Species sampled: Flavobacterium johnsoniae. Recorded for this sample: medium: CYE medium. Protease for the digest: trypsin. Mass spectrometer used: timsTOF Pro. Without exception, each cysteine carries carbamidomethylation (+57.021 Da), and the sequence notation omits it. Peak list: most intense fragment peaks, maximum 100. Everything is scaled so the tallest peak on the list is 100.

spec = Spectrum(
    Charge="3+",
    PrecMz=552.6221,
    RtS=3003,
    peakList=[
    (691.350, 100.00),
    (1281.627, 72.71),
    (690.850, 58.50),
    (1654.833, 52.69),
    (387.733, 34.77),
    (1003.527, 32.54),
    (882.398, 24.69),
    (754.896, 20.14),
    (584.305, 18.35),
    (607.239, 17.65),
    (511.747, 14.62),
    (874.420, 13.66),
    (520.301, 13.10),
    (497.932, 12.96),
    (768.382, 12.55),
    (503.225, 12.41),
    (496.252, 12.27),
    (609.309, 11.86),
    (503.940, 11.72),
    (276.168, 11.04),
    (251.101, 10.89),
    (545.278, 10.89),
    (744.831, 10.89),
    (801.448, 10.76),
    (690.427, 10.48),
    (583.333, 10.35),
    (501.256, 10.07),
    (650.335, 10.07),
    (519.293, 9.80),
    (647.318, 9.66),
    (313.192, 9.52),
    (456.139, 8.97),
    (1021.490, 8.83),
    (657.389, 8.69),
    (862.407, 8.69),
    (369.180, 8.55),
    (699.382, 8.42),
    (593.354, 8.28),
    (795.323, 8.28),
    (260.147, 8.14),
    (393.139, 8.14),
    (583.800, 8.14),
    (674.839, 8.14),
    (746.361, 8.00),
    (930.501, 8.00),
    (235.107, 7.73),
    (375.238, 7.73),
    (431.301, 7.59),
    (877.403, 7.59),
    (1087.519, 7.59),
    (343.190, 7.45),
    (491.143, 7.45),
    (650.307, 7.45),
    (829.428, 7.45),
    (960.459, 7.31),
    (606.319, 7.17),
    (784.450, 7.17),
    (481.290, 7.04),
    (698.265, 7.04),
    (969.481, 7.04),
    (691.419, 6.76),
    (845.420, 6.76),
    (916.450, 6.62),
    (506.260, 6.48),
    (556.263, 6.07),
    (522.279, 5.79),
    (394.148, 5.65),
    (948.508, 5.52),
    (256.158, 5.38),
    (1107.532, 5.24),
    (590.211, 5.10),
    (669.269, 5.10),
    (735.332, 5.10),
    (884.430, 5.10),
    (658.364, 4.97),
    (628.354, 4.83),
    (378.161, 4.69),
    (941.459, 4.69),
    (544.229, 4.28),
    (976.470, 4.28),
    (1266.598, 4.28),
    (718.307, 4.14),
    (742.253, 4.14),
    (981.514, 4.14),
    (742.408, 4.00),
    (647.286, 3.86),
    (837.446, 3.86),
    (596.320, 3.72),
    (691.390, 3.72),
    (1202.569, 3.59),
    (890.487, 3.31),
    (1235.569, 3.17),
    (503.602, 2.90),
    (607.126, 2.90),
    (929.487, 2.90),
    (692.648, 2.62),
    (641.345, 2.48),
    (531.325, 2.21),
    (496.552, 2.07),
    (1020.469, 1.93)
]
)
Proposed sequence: FKVDYNDVRPQFK (near certain)
Modifications: none | Molecular formula: C77H114N20O21 | Precursor mass error: -1.4 ppm | Cleavages seen: 7 of 12 | Source protein: Type I restriction enzyme endonuclease subunit (Fjoh_4396, A5FBL4) | Position in protein: 481-493 | Organism: Flavobacterium johnsoniae | Neutral mass: 1654.844 Da
Peak labels:
y4++	260.147
b2	276.168
b3	375.238
y6++	387.733
int DYN	393.139
int VRPQ	481.290
y12+++	503.602
int KVDY	506.260
y4	519.293
y9++	583.800
y5-NH3	658.364
y11++	690.850
b12-H2O++	746.361
y12++	754.896
b7	882.398
y8	1003.527
y10	1281.627